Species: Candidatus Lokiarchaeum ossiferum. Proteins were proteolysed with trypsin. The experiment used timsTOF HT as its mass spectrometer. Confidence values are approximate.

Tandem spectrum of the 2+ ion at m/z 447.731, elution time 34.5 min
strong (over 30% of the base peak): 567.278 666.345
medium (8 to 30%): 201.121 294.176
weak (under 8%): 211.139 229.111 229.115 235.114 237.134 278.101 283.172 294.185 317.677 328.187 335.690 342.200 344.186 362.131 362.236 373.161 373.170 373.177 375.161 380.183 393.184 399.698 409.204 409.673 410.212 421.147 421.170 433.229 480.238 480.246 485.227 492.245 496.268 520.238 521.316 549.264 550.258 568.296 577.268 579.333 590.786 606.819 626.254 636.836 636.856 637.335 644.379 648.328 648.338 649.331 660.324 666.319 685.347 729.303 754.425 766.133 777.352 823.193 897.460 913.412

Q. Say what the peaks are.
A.
| m/z | ion |
|---|---|
| 666.345 | y(6) |
| 567.278 | y(5) |
| 201.121 | a(2) |
| 409.204 | y(3) |
| 328.187 | b(3) |
| 373.170 | int. VSAD |
| 480.246 | y(4) |
| 421.170 | int. SADF |
| 294.185 | y(2) |
| 549.264 | y(5)-H2O |
| 648.338 | y(6)-H2O |
| 229.115 | b(2) |

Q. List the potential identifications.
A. {"DIVSADFK": 0.98}

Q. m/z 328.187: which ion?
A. m/z 328.187 corresponds to b(3), i.e. the first 3 residues (DIV), charge 1+.

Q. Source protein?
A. Chromosome partition protein Smc (NEF87_000731, A0ABY6HPH9), residues 274 to 281.

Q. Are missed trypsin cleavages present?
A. None present.